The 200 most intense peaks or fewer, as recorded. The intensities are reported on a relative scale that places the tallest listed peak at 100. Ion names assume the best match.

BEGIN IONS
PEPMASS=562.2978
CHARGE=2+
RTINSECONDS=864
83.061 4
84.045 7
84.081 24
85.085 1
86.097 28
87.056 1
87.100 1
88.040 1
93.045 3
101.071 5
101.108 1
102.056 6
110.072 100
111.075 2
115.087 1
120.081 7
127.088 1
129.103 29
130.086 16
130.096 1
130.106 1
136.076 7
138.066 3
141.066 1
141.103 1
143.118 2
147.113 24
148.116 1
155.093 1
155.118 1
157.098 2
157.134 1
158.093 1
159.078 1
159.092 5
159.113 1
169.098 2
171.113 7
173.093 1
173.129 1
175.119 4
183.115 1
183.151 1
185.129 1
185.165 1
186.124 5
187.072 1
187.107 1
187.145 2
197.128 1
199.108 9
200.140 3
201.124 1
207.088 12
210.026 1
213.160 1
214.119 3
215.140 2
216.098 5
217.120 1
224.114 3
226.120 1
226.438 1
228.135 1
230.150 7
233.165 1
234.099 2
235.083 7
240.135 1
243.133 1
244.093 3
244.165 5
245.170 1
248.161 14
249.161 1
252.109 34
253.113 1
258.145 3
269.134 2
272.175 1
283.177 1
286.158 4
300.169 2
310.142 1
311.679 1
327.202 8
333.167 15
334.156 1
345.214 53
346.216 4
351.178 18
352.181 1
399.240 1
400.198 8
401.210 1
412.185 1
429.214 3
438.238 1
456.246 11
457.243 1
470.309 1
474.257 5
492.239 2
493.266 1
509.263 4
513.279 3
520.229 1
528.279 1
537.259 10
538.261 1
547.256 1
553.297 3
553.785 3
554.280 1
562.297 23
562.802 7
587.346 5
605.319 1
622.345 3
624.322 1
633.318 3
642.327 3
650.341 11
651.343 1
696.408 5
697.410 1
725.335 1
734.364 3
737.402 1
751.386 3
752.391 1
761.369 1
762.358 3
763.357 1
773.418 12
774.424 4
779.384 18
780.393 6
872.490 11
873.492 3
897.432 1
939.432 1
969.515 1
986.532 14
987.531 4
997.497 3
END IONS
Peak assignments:
y1 +K: 147.11
y2 +T: 248.16
y3 +P: 345.21
y4 +E: 474.26
y5 +L: 587.35
y6 +W: 773.42
y7 +V: 872.49
y8 +N: 986.53
b2 +HN: 252.11
b3 +V: 351.18
b4 +W: 537.26
b4^2: 269.13
b5 +L: 650.34
b6 +E: 779.38
y1-H2O: 129.10
y1-NH3: 130.09
y2-H2O: 230.15
y3-H2O: 327.20
y4-H2O: 456.25
b2-H2O: 234.10
b2-NH3: 235.08
b3-H2O: 333.17
b4-NH3: 520.23
b5-NH3: 633.32
b6-H2O: 761.37
b6-NH3: 762.36
a2: 224.11
a4: 509.26
a5: 622.35
a6: 751.39
precursor-H2O^2: 553.30
precursor-NH3^2: 553.79
precursor^2: 562.30
int PT-CO: 171.11
int NV-CO: 186.12
int PT: 199.11
int NV: 214.12
int LE-CO: 215.14
int LE: 243.13
int WL-CO: 272.18
int VW: 286.16
int WL: 300.17
int VWL: 399.24
int NVW: 400.20
int WLE: 429.21
int NVWL: 513.28
int VWLE: 528.28
Imm-E-H2O: 84.05
Imm-K-NH3: 84.08
Imm-L/I: 86.10
Imm-N: 87.06
Imm-K: 101.11
Imm-E: 102.06
Imm-H: 110.07
Imm-W: 159.09
Imm-K-NH3 iso1: 85.09
Imm-L/I iso1: 87.10
Imm-H iso1: 111.08
y1-H2O iso1: 130.11
y1 iso1: 148.12
b2 iso1: 253.11
y3 iso1: 346.22
b3 iso1: 352.18
b4 iso1: 538.26
precursor^2 iso1: 562.80
b5 iso1: 651.34
a6 iso1: 752.39
b6-NH3 iso1: 763.36
y6 iso1: 774.42
b6 iso1: 780.39
y7 iso1: 873.49
y8 iso1: 987.53
Proposed peptides:
1. HNVWLEPTK (confidence 99%)
Modifications: none
Formula: C52H78N14O14
Mass error: -1.0 ppm
Bond coverage: 8 of 8
Precursor neutral mass: 1122.581 Da
Termini: one end was not made by the enzyme

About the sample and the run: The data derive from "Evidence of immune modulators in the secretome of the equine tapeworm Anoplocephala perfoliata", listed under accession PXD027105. Conditions of this sample: organism: Anoplocephala perfoliata; material: excretory-secretory products (culture supernatant of adult worms); medium: supplemented DMEM; time: 5 h in vitro maintenance. Digestion of the proteins employed trypsin. Tandem mass spectra were obtained on Q Exactive HF.